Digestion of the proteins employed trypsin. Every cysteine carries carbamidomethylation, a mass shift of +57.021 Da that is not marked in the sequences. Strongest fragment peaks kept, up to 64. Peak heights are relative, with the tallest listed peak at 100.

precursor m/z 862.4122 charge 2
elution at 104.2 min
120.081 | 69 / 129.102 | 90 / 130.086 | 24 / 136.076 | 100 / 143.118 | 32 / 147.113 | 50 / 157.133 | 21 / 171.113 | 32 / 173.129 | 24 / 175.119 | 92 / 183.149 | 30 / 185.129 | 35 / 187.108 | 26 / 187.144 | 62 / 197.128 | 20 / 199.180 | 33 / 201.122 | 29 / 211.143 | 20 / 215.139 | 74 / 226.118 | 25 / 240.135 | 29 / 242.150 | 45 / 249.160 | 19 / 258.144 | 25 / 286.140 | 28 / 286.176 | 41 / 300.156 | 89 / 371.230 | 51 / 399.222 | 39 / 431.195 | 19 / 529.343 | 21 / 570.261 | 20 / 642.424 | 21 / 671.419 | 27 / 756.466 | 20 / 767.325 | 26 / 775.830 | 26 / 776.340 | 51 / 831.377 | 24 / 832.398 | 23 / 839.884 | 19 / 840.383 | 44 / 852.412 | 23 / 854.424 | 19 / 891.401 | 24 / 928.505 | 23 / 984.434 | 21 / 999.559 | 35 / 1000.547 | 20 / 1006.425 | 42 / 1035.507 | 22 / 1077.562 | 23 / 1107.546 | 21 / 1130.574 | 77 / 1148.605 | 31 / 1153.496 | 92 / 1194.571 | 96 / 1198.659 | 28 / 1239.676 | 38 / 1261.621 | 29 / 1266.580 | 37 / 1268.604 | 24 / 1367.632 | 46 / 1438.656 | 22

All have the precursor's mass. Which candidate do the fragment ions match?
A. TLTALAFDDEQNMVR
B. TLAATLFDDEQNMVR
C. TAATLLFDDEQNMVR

The peptide is TLAATLFDDEQNMVR (B).

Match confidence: 0.90
Interpreted peaks: 120.08 [immonium F], 175.12 [y(1)], 187.14 [a(2)], 197.13 [b(2)-H2O], 215.14 [b(2)], 286.18 [b(3)], 891.40 [y(7)], 1006.43 [y(8)], 1153.50 [y(9)], 1266.58 [y(10)], 1367.63 [y(11)], 1438.66 [y(12)]